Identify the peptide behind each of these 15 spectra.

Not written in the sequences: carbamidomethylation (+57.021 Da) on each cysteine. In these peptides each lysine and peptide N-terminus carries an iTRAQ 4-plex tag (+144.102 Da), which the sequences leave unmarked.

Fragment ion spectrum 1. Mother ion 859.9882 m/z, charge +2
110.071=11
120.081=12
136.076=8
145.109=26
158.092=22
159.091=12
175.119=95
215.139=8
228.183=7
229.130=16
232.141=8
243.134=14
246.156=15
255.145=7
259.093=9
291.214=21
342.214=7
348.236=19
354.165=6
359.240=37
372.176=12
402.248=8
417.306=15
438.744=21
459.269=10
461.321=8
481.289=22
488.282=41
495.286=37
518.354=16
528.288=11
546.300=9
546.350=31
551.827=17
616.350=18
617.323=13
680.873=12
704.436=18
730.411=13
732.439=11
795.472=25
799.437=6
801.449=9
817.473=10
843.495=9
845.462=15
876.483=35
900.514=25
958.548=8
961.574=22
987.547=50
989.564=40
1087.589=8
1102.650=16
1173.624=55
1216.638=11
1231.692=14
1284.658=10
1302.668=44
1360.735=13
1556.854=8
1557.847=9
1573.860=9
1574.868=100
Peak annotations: 175.119 [y1] | 246.156 [y2] | 359.240 [y3] | 488.282 [y4] | 617.323 [y5] | 730.411 [y6] | 843.495 [y7] | 900.514 [y8] | 987.547 [y9] | 1173.624 [y10] | 1302.668 [y11] | 417.306 [b1] | 546.350 [b2] | 876.483 [b5] | 989.564 [b6] | 495.286 [b6++] | 1102.650 [b7] | 551.827 [b7++] | 1231.692 [b8] | 616.350 [b8++] | 1360.735 [b9] | 680.873 [b9++] | 158.092 [y1-NH3] | 229.130 [y2-NH3] | 342.214 [y3-NH3] | 1284.658 [y11-H2O] | 801.449 [b4-H2O] | 518.354 [a2] | 704.436 [a3] | 961.574 [a6] | 215.139 [internal LE-CO] | 243.134 [internal LE] | 259.093 [internal EE] | 354.165 [internal LEE-H2O] | 372.176 [internal LEE] | 159.091 [W immonium] | 145.109 [whole tag]
Sequence: KEWSGLLEELAR
P(correct): 99%
PTMs: only the fixed ones; Elemental formula: C72[13C]6H127N19[15N]2O22; Intensity explained: 68%; Backbone bonds with an ion: 11 of 11; Order not shown by the fragments: none

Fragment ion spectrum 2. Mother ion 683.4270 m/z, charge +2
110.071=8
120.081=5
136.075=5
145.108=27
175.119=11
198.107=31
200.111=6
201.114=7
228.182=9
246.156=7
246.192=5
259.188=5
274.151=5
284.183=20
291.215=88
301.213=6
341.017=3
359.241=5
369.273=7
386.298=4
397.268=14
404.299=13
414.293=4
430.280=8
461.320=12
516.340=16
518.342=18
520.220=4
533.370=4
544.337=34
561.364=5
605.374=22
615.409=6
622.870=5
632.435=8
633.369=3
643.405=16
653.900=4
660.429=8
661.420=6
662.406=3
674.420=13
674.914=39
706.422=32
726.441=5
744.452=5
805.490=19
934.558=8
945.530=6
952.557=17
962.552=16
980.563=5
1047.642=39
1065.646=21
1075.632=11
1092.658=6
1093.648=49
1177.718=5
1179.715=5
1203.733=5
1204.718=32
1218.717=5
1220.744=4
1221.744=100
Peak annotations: 291.215 [y1] | 404.299 [y2] | 461.320 [y3] | 518.342 [y4] | 605.374 [y5] | 706.422 [y6] | 805.490 [y7] | 952.557 [y8] | 1065.646 [y9] | 301.213 [b1] | 414.293 [b2] | 561.364 [b3] | 660.429 [b4] | 962.552 [b8] | 1075.632 [b9] | 934.558 [y8-H2O] | 1047.642 [y9-H2O] | 397.268 [b2-NH3] | 544.337 [b3-NH3] | 643.405 [b4-NH3] | 744.452 [b5-NH3] | 945.530 [b8-NH3] | 386.298 [a2] | 533.370 [a3] | 632.435 [a4] | 674.420 [precursor-H2O++] | 674.914 [precursor-NH3++] | 120.081 [F immonium] | 145.108 [whole tag]
Sequence: RLFVTSGGLK
P(correct): 99%
PTMs: only the fixed ones; Elemental formula: C57[13C]6H108N16[15N]2O15; Intensity explained: 56%; Backbone bonds with an ion: 9 of 9; Order not shown by the fragments: none

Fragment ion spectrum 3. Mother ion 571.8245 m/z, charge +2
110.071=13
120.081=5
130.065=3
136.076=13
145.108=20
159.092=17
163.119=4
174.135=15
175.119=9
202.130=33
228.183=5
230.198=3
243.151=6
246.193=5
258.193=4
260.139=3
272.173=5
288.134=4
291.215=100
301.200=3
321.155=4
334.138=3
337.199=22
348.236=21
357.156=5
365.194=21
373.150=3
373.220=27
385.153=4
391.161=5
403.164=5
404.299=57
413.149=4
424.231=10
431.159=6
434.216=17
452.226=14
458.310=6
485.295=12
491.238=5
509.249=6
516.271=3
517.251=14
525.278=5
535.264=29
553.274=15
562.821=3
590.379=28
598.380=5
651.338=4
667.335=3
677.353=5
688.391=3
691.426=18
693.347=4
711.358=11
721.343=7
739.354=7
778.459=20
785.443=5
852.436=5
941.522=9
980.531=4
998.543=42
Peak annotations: 291.215 [y1] | 404.299 [y2] | 590.379 [y3] | 691.426 [y4] | 778.459 [y5] | 941.522 [y6] | 202.130 [b1] | 365.194 [b2] | 452.226 [b3] | 553.274 [b4] | 739.354 [b5] | 852.436 [b6] | 434.216 [b3-H2O] | 535.264 [b4-H2O] | 721.343 [b5-H2O] | 174.135 [a1] | 337.199 [a2] | 424.231 [a3] | 525.278 [a4] | 711.358 [a5] | 562.821 [precursor-H2O++] | 260.139 [internal TW-CO] | 288.134 [internal TW] | 136.076 [Y immonium] | 159.092 [W immonium] | 145.108 [whole tag]
Sequence: GYSTWLK
P(correct): 99%
PTMs: only the fixed ones; Elemental formula: C49[13C]6H83N11[15N]2O13; Intensity explained: 65%; Backbone bonds with an ion: 6 of 6; Order not shown by the fragments: none

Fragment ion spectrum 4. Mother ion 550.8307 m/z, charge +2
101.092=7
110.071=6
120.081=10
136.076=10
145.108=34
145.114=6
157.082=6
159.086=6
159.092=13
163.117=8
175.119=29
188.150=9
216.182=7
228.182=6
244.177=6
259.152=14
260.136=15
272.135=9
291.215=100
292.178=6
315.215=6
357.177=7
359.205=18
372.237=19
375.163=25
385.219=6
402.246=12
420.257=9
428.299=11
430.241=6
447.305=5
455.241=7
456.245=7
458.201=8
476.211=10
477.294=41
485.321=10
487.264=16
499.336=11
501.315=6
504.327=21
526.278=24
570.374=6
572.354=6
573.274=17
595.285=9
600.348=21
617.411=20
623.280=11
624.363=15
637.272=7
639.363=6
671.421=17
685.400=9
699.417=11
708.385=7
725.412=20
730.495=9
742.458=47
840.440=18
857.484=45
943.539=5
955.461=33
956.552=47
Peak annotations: 175.119 [y1] | 402.246 [y3] | 501.315 [y4] | 671.421 [y6] | 742.458 [y7] | 857.484 [y8] | 244.177 [b1] | 359.205 [b2] | 430.241 [b3] | 487.264 [b4] | 600.348 [b5] | 699.417 [b6] | 272.135 [y2-NH3] | 385.219 [y3-NH3] | 216.182 [a1] | 572.354 [a5] | 357.177 [internal DAGL] | 145.108 [whole tag]
Sequence: VDAGLVLNR
P(correct): 99%
PTMs: only the fixed ones; Elemental formula: C45[13C]3H85N14[15N]O14; Intensity explained: 31%; Backbone bonds with an ion: 7 of 8; Order not shown by the fragments: L7-N8

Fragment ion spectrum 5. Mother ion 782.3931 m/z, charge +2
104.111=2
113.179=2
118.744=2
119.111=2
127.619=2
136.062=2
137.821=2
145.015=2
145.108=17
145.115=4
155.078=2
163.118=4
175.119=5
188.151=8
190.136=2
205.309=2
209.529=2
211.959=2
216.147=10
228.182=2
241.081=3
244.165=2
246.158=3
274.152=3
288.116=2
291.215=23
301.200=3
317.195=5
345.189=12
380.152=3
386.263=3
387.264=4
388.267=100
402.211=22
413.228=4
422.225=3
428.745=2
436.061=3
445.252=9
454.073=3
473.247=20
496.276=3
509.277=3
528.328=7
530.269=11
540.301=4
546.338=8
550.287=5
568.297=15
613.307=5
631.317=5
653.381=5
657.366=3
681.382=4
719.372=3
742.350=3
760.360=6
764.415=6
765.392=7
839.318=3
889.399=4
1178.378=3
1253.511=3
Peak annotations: 291.215 [y1] | 388.267 [y2] | 546.338 [y4] | 216.147 [b1] | 345.189 [b2] | 402.211 [b3] | 473.247 [b4] | 530.269 [b5] | 631.317 [b6] | 760.360 [b7] | 889.399 [b8] | 528.328 [y4-H2O] | 657.366 [y5-H2O] | 613.307 [b6-H2O] | 742.350 [b7-H2O] | 188.151 [a1] | 317.195 [a2] | 445.252 [a4] | 145.108 [whole tag]
Sequence: AEGAGTEEEGTPK
P(correct): 99%
PTMs: only the fixed ones; Elemental formula: C59[13C]6H106N16[15N]2O26; Intensity explained: 65%; Backbone bonds with an ion: 11 of 12; Order not shown by the fragments: G10-T11

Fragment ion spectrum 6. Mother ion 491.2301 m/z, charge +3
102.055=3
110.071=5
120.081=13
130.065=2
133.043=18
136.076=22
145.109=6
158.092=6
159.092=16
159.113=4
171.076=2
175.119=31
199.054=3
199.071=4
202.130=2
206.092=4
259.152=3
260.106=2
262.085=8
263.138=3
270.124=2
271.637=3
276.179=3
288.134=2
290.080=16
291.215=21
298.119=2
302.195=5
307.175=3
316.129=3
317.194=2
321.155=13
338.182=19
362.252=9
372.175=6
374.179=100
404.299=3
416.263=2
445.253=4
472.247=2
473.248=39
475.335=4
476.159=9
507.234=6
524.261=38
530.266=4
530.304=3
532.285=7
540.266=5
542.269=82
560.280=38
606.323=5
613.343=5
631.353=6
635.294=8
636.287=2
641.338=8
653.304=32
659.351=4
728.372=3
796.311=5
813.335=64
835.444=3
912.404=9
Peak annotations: 175.119 [y1] | 338.182 [y2] | 524.261 [y3] | 653.304 [y4] | 813.335 [y5] | 912.404 [y6] | 202.130 [b1] | 259.152 [b2] | 374.179 [b3] | 473.248 [b4] | 560.280 [b5] | 659.351 [b6] | 158.092 [y1-NH3] | 321.155 [y2-NH3] | 507.234 [y3-NH3] | 635.294 [y4-H2O] | 796.311 [y5-NH3] | 542.269 [b5-H2O] | 641.338 [b6-H2O] | 445.253 [a4] | 532.285 [a5] | 631.353 [a6] | 260.106 [internal VC] | 262.085 [internal CE-CO] | 288.134 [internal EW-CO] | 290.080 [internal CE] | 298.119 [internal EW-H2O] | 316.129 [internal EW] | 476.159 [internal CEW] | 102.055 [E immonium] | 133.043 [C(cam) immonium] | 136.076 [Y immonium] | 159.092 [W immonium] | 145.109 [whole tag]
Sequence: GGDVSVCEWYR
P(correct): 99%
PTMs: only the fixed ones; Elemental formula: C61[13C]3H94N17[15N]O20S; Intensity explained: 82%; Backbone bonds with an ion: 10 of 10; Order not shown by the fragments: none

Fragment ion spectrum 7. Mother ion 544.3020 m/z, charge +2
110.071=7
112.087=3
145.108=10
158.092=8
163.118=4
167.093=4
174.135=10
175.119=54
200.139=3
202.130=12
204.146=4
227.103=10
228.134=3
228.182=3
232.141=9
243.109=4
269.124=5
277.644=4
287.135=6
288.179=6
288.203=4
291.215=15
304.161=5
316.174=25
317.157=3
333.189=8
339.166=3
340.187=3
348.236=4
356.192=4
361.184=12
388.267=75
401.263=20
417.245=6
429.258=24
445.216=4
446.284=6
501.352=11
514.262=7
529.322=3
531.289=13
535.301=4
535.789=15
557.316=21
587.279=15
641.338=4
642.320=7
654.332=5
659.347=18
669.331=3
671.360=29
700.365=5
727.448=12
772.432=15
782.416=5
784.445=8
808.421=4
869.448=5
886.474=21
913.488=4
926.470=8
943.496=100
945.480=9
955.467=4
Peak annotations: 175.119 [y1] | 304.161 [y2] | 417.245 [y3] | 531.289 [y4] | 659.347 [y5] | 772.432 [y6] | 886.474 [y7] | 202.130 [b1] | 316.174 [b2] | 429.258 [b3] | 557.316 [b4] | 671.360 [b5] | 784.445 [b6] | 913.488 [b7] | 158.092 [y1-NH3] | 287.135 [y2-NH3] | 514.262 [y4-NH3] | 641.338 [y5-H2O] | 642.320 [y5-NH3] | 869.448 [y7-NH3] | 654.332 [b5-NH3] | 174.135 [a1] | 288.179 [a2] | 401.263 [a3] | 529.322 [a4] | 535.301 [precursor-H2O++] | 535.789 [precursor-NH3++] | 200.139 [internal NL-CO] | 228.134 [internal NL] | 243.109 [internal QN] | 356.192 [internal NLQ] | 112.087 [R-NH3 immonium] | 145.108 [whole tag]
Sequence: GNLQNLER
P(correct): 99%
PTMs: only the fixed ones; Elemental formula: C42[13C]3H78N15[15N]O15; Intensity explained: 51%; Backbone bonds with an ion: 7 of 7; Order not shown by the fragments: none

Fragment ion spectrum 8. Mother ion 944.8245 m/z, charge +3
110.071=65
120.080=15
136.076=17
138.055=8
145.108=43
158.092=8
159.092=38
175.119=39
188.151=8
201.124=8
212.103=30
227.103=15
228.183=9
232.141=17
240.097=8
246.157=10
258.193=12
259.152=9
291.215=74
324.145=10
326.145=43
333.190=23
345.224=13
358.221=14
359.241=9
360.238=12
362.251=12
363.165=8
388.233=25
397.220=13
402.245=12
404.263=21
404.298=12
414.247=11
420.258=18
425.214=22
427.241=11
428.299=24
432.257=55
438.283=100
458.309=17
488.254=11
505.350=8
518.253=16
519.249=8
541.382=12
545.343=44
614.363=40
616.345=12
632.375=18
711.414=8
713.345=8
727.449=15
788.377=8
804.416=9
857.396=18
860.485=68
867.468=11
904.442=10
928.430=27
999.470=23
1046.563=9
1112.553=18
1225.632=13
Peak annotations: 291.215 [y1] | 438.283 [y2] | 713.345 [y4] | 857.396 [y6] | 928.430 [y7] | 999.470 [y8] | 1112.553 [y9] | 1225.632 [y10] | 232.141 [b1] | 333.190 [b2] | 432.257 [b3] | 545.343 [b4] | 632.375 [b5] | 860.485 [b7] | 1046.563 [b8] | 804.416 [b13++] | 414.247 [b3-H2O] | 614.363 [b5-H2O] | 727.449 [b6-H2O] | 404.263 [a3] | 201.124 [internal TV] | 212.103 [internal PN] | 324.145 [internal WH] | 326.145 [internal PNN] | 425.214 [internal PNNV] | 110.071 [H immonium] | 120.080 [F immonium] | 159.092 [W immonium] | 145.108 [whole tag]
Sequence: STVLSLDWHPNNVLLAAGSCDFK
P(correct): 99%
PTMs: only the fixed ones; Elemental formula: C121[13C]6H198N32[15N]2O37S; Intensity explained: 67%; Backbone bonds with an ion: 15 of 22; Order not shown by the fragments: L6-D7, H9-V13, G18-S19, C20-D21

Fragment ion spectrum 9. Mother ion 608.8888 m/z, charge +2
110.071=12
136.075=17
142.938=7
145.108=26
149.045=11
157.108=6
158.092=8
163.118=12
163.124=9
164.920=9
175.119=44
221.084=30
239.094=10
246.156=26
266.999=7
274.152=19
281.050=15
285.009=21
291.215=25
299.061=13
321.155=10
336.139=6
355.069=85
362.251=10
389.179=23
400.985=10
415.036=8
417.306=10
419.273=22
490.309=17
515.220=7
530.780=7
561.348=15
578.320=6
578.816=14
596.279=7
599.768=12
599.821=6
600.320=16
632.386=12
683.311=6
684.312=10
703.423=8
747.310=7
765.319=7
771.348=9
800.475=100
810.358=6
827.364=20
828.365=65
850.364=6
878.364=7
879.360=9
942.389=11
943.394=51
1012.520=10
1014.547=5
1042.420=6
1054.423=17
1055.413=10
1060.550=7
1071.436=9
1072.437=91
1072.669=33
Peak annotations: 291.215 [y1] | 362.251 [y2] | 419.273 [y3] | 490.309 [y4] | 561.348 [y5] | 632.386 [y6] | 703.423 [y7] | 800.475 [y8] | 417.306 [b1] | 145.108 [whole tag]
Sequence: KPAAAAGAK
P(correct): 99%
PTMs: only the fixed ones; Elemental formula: C46[13C]9H97N14[15N]3O13; Intensity explained: 22%; Backbone bonds with an ion: 8 of 8; Order not shown by the fragments: none

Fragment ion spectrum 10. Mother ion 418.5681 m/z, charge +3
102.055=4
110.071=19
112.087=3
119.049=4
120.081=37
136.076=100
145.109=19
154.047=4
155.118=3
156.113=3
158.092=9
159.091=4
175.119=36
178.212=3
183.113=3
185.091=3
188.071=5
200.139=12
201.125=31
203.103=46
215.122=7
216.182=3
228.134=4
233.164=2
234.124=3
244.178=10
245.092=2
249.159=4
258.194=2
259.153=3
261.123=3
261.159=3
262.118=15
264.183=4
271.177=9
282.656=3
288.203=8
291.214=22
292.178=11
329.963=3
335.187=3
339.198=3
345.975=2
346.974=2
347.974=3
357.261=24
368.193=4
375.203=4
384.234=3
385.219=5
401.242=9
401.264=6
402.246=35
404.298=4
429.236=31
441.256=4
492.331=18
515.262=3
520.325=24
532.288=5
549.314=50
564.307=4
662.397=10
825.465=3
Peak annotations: 175.119 [y1] | 288.203 [y2] | 402.246 [y3] | 549.314 [y4] | 662.397 [y5] | 825.465 [y6] | 292.178 [b1] | 429.236 [b2] | 215.122 [b2++] | 158.092 [y1-NH3] | 271.177 [y2-NH3] | 384.234 [y3-H2O] | 385.219 [y3-NH3] | 532.288 [y4-NH3] | 264.183 [a1] | 401.242 [a2] | 564.307 [a3] | 200.139 [internal NL-CO] | 228.134 [internal NL] | 233.164 [internal IF-CO] | 234.124 [internal FN-CO] | 261.159 [internal IF] | 262.118 [internal FN] | 375.203 [internal IFN] | 110.071 [H immonium] | 112.087 [R-NH3 immonium] | 120.081 [F immonium] | 136.076 [Y immonium] | 145.109 [whole tag]
Sequence: FHYIFNLR
P(correct): 99%
PTMs: only the fixed ones; Elemental formula: C59[13C]3H88N15[15N]O12; Intensity explained: 63%; Backbone bonds with an ion: 7 of 7; Order not shown by the fragments: none

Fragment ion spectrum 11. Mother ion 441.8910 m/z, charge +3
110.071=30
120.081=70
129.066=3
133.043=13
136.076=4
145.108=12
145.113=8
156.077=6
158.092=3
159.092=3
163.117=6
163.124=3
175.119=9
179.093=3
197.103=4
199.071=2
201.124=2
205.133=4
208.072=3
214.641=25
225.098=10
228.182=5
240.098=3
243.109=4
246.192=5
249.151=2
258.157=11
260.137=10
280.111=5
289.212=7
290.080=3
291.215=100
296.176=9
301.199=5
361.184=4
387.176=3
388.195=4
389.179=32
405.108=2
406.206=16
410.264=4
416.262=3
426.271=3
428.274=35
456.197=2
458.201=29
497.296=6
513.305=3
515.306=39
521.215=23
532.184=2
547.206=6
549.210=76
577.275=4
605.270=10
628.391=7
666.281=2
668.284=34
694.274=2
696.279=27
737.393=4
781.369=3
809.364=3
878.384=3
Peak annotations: 291.215 [y1] | 428.274 [y2] | 214.641 [y2++] | 515.306 [y3] | 258.157 [y3++] | 628.391 [y4] | 696.279 [b4] | 809.364 [b5] | 410.264 [y2-H2O] | 497.296 [y3-H2O] | 249.151 [y3-H2O++] | 878.384 [b6-H2O] | 668.284 [a4] | 781.369 [a5] | 110.071 [H immonium] | 145.108 [whole tag]
Sequence: M[Oxidation]QM[Oxidation]ELSHK
P(correct): 95%
PTMs: oxidation on M1 and oxidation on M3; Elemental formula: C49[13C]6H94N14[15N]2O17S2; Intensity explained: 44%; Backbone bonds with an ion: 4 of 7; Order not shown by the fragments: M1-E4

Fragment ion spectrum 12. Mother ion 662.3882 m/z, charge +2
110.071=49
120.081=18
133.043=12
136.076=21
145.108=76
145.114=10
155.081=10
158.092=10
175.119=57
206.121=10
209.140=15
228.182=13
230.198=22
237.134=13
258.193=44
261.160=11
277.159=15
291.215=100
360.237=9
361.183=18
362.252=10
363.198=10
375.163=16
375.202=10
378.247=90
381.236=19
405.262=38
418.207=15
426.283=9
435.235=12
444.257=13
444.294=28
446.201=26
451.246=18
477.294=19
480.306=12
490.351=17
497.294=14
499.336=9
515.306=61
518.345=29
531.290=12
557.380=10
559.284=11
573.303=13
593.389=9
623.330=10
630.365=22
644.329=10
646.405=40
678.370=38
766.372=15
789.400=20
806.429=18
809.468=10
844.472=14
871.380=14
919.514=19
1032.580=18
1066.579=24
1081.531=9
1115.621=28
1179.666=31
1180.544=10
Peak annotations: 291.215 [y1] | 378.247 [y2] | 515.306 [y3] | 678.370 [y4] | 806.429 [y5] | 919.514 [y6] | 1066.579 [y7] | 258.193 [b1] | 405.262 [b2] | 518.345 [b3] | 646.405 [b4] | 809.468 [b5] | 360.237 [y2-H2O] | 497.294 [y3-H2O] | 789.400 [y5-NH3] | 230.198 [a1] | 490.351 [a3] | 261.160 [internal FL] | 110.071 [H immonium] | 120.081 [F immonium] | 136.076 [Y immonium] | 145.108 [whole tag]
Sequence: LFLQYHSK
P(correct): 99%
PTMs: only the fixed ones; Elemental formula: C58[13C]6H98N14[15N]2O14; Intensity explained: 54%; Backbone bonds with an ion: 7 of 7; Order not shown by the fragments: none

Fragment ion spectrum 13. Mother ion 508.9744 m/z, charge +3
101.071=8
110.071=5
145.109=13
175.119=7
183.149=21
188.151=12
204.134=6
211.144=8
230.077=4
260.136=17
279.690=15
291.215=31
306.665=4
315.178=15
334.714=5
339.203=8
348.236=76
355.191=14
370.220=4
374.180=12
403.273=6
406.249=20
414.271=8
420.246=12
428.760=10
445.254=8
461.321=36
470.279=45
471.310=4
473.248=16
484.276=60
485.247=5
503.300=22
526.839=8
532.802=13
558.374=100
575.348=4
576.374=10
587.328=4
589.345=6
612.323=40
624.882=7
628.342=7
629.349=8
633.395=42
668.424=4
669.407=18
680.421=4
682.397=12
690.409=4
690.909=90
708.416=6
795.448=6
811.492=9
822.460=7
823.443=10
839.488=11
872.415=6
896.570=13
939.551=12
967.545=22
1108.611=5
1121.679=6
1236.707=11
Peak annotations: 291.215 [y1] | 348.236 [y2] | 461.321 [y3] | 558.374 [y4] | 279.690 [y4++] | 896.570 [y7] | 526.839 [y8++] | 576.374 [y9++] | 633.395 [y10++] | 260.136 [b1] | 374.180 [b2] | 473.248 [b3] | 629.349 [b4] | 315.178 [b4++] | 839.488 [b6] | 420.246 [b6++] | 967.545 [b7] | 484.276 [b7++] | 532.802 [b8++] | 589.345 [b9++] | 669.407 [y5-NH3] | 624.882 [y10-NH3++] | 612.323 [b4-NH3] | 306.665 [b4-NH3++] | 355.191 [b5-NH3++] | 822.460 [b6-NH3] | 445.254 [a3] | 811.492 [a6] | 939.551 [a7] | 503.300 [precursor-NH3+++] | 183.149 [internal PL-CO] | 211.144 [internal PL] | 339.203 [internal PLQ] | 370.220 [internal NVR] | 101.071 [Q immonium] | 145.109 [whole tag]
Sequence: DNVRPLQPLGK
P(correct): 99%
PTMs: only the fixed ones; Elemental formula: C62[13C]6H117N19[15N]2O18; Intensity explained: 70%; Backbone bonds with an ion: 9 of 10; Order not shown by the fragments: P5-L6

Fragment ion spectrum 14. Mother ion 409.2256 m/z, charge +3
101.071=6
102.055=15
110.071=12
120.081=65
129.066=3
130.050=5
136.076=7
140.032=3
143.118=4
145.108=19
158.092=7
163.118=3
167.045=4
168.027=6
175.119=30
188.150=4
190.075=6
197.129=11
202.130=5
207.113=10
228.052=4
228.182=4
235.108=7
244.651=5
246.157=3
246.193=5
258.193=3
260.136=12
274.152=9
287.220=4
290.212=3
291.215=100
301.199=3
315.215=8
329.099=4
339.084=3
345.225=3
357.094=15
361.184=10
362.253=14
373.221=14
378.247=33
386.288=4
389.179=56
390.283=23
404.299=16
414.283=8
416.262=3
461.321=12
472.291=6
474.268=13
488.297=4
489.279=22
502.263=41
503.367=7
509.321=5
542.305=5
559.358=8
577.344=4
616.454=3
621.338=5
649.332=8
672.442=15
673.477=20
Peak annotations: 291.215 [y1] | 378.247 [y2] | 577.344 [y4] | 260.136 [b1] | 389.179 [b2] | 502.263 [b3] | 649.332 [b4] | 488.297 [y3-H2O] | 489.279 [y3-NH3] | 244.651 [y3-H2O++] | 361.184 [a2] | 474.268 [a3] | 621.338 [a4] | 101.071 [Q immonium] | 102.055 [E immonium] | 120.081 [F immonium] | 145.108 [whole tag]
Sequence: DEIFAQSK
P(correct): 98%
PTMs: only the fixed ones; Elemental formula: C49[13C]6H88N12[15N]2O17; Intensity explained: 53%; Backbone bonds with an ion: 6 of 7; Order not shown by the fragments: A5-Q6

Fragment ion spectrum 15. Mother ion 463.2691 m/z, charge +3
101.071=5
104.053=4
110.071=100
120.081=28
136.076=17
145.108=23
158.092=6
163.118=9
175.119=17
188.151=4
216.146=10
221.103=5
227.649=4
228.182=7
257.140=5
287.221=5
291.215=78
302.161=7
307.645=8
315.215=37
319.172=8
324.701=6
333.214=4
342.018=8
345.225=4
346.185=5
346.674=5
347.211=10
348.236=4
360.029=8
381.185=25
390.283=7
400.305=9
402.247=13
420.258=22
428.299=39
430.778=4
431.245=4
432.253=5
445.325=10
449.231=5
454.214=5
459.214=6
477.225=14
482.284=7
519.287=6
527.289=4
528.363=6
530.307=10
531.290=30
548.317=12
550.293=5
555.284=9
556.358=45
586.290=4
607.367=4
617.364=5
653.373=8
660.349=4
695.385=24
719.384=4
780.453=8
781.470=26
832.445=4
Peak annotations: 291.215 [y1] | 420.258 [y2] | 548.317 [y3] | 695.385 [y4] | 832.445 [y5] | 216.146 [b1] | 315.215 [b2] | 428.299 [b3] | 556.358 [b4] | 347.211 [b5++] | 402.247 [y2-H2O] | 530.307 [y3-H2O] | 531.290 [y3-NH3] | 188.151 [a1] | 287.221 [a2] | 400.305 [a3] | 528.363 [a4] | 101.071 [Q immonium] | 110.071 [H immonium] | 120.081 [F immonium] | 145.108 [whole tag]
Sequence: AVIQHFQEK
P(correct): 99%
PTMs: only the fixed ones; Elemental formula: C58[13C]6H102N16[15N]2O16; Intensity explained: 62%; Backbone bonds with an ion: 8 of 8; Order not shown by the fragments: none

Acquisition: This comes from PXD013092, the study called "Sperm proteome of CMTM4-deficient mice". The sample material stems from Mus musculus. The sample: material: sperm; itraq mix: Cmtm4 knockout and wild type. Protease for the digest: trypsin. These spectra were measured on Q Exactive.